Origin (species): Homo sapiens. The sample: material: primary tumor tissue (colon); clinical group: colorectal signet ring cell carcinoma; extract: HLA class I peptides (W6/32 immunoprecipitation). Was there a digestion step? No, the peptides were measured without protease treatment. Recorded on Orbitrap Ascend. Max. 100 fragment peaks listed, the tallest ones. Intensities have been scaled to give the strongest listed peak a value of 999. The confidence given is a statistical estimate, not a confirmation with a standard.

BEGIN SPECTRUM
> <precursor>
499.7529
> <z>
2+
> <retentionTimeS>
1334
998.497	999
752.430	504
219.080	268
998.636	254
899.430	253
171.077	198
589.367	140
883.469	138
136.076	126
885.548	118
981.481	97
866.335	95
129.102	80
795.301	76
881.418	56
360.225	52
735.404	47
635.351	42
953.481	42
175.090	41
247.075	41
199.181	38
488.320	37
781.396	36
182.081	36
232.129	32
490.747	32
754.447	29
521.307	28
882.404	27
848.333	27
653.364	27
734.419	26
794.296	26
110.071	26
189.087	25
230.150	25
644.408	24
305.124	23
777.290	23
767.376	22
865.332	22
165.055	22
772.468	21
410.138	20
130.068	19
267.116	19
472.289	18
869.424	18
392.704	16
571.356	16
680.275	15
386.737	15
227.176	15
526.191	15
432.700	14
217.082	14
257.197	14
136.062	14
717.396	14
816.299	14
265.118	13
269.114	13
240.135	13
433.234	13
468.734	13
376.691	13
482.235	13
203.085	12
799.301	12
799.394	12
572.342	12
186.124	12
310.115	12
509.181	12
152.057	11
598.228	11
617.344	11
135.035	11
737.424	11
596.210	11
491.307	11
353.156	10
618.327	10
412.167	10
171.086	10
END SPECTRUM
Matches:
#1 DMYTKKNV: very high, 99%
Elemental formula: C43H71N11O14S
Mass error: +1.0 ppm
Share of listed intensity explained: 54%
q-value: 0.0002
Source protein: SWI/SNF complex subunit SMARCC2 (SMARCC2, Q8TAQ2)
Observed mass: 997.491 Da
Order not fixed by the main ion series: none
Annotated peaks: 136.08 Imm-Y, 219.08 a2, 232.13 y2, 247.08 b2, 360.23 y3, 410.14 b3, 432.70 b7-NH3^2, 433.23 y7-H2O^2, 472.29 int. TKKN, 488.32 y4, 490.75 precursor-H2O^2, 521.31 int. YTKK, 571.36 y5-H2O, 572.34 y5-NH3, 589.37 y5, 734.42 y6-H2O, 735.40 y6-NH3, 752.43 y6, 767.38 b6, 881.42 b7, 883.47 y7, 998.50 precursor